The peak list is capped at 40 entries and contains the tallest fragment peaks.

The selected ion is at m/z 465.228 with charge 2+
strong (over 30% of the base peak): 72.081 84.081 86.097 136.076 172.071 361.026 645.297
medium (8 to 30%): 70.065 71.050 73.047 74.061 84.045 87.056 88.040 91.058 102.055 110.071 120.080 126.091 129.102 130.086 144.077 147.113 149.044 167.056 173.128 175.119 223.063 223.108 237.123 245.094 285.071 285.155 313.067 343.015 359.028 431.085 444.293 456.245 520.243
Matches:
1. NGIGYSYR	doubtful
Observed mass: 928.441 Da
Fragment ions:
86.097 imm(L/I)
87.056 a1
136.076 imm(Y)
144.077 a2
172.071 b2
175.119 y1
285.155 b3
645.297 y5

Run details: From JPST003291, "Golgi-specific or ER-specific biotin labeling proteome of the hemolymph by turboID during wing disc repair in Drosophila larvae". The specimen is from Drosophila melanogaster. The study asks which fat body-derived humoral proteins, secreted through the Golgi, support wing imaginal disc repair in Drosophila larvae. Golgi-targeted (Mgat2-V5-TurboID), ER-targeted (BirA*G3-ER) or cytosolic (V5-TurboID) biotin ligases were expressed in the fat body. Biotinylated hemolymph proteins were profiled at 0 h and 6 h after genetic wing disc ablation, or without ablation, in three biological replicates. Sample details: material: larval hemolymph; genotype: fat body Mgat2-V5-TurboID (Golgi-targeted); treatment: wing disc ablation. Protein cleavage by trypsin. The instrument was Q Exactive, and the fragmentation method was HCD.